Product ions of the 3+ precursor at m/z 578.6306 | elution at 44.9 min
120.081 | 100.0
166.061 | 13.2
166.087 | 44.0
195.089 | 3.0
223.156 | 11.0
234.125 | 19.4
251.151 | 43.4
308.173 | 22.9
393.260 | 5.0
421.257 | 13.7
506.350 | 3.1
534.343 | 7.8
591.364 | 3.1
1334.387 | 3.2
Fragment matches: 120.081 Imm-F, 251.151 b2, 308.173 b3, 421.257 b4, 223.156 a2, 534.343 b5, 393.260 a4, 591.364 b6, 506.350 a5, 195.089 internal HG
Candidate sequences: {"LHGLIGTNM[Oxidation]IMNSIFG": "55%", "LHGLIGTNMIM[Oxidation]NSIFG": "30%"}
Species: Bacillus subtilis

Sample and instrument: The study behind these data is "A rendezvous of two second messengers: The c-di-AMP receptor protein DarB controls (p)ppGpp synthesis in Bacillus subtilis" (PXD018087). The sample was sourced from Bacillus subtilis subsp. subtilis str. 168. Sample details: strain: 168; material: affinity pull-down eluate; extract: SDS-PAGE gel band, in-gel trypsin digest. The enzyme used for digestion was trypsin. Fragmented using HCD.